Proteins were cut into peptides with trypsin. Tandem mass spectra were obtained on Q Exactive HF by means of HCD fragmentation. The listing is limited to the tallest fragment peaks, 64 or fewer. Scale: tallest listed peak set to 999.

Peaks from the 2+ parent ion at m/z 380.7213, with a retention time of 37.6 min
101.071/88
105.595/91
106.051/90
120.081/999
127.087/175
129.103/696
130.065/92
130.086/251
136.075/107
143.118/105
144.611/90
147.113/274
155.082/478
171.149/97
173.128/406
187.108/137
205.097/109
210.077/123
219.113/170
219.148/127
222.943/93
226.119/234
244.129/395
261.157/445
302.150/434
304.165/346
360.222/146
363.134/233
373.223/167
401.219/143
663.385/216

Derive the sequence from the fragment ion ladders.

With m/z 380.7213 and charge 2+, the precursor has a neutral mass of 759.428 Da.

From a start of water plus a proton (19.018), the y ions read from the C-terminal end:
y1 147.113: +128.095 = K
y2 261.157: +114.044 = N
y3 360.222: +99.065 = V
y ion 663.385: +303.163 = a mass that would fit F + R
Taking the last y ion from MH+ leaves 97.05 = P

With a proton (1.007) as the starting point, the b ladder from the N-terminus reads:
b2 155.082: +154.075 = a mass that would fit G + P
b3 302.150: +147.068 = F
b4 401.219: +99.069 = V
Gap from the last b ion to MH+ - H2O: 341.21 = a gap of unknown composition

Across the two ladders, b 155.082 to the complement of y 663.385: 57.02 = G

The matched peptide is PGFVVNK, calculated mass 759.428 Da.

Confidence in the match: 0.99
Fragment ions: 147.113 -> y1, 261.157 -> y2, 360.222 -> y3, 663.385 -> y6, 155.082 -> b2, 302.150 -> b3, 401.219 -> b4, 129.103 -> y1-H2O, 130.086 -> y1-NH3, 244.129 -> y2-NH3, 127.087 -> a2, 373.223 -> a4, 205.097 -> internal-GF, 304.165 -> internal-GFV, 120.081 -> imm(F)